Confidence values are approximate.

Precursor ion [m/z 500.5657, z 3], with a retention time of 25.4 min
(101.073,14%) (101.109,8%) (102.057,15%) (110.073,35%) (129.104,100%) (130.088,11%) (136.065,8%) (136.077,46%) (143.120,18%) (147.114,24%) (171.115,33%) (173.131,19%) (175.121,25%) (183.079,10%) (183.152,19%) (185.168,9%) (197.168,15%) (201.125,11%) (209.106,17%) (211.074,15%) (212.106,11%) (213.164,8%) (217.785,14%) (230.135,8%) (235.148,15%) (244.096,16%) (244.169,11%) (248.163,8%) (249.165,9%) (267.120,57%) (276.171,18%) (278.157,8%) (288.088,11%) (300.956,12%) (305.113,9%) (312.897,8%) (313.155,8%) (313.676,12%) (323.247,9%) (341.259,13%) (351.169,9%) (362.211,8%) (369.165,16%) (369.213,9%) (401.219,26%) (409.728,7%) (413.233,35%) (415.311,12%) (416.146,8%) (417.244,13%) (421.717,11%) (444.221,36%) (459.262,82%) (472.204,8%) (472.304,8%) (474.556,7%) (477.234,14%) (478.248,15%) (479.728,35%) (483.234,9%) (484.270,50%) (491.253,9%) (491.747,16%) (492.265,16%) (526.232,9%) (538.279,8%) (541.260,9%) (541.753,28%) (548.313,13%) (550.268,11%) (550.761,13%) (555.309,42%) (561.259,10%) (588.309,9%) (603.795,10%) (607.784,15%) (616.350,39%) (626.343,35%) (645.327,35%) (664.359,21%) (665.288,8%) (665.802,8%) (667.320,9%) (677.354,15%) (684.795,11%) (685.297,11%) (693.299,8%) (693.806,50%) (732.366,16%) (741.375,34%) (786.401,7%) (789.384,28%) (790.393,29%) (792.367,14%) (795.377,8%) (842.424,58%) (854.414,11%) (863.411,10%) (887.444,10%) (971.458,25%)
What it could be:
- IGDDQETDAAAHTR | 0.90
PTMs: none; Elemental formula: C59H94N20O26; Calculated mass: 1498.6648 Da; Explained intensity: 35%; Backbone bonds with an ion: 13 of 13; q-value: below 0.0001; Precursor neutral mass: 1498.675 Da; Residues whose order the peaks leave open: none
Marked peaks: 101.073 imm. Q, 102.057 imm. E, 110.073 imm. H, 143.120 a2, 171.115 b2, 175.121 y1, 276.171 y2, 278.157 y5 2+, 288.088 internal GDD, 313.676 y6 2+, 413.233 y3, 416.146 internal GDDQ, 421.717 y8 2+, 477.234 y9-H2O 2+, 484.270 y4, 538.279 y5-NH3, 541.260 y10-H2O 2+, 541.753 y10-NH3 2+, 550.268 y10 2+, 555.309 y5, 607.784 y11 2+, 626.343 y6, 665.288 y12 2+, 684.795 y13-H2O 2+, 685.297 y13-NH3 2+, 693.806 y13 2+, 741.375 y7, 842.424 y8, 971.458 y9

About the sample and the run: Conditions of this sample: material: bacterial cells; medium: meat simulation medium; time: exponential growth phase. Enzyme used for proteolysis: trypsin. How were the spectra acquired? On Q Exactive HF-X, using HCD.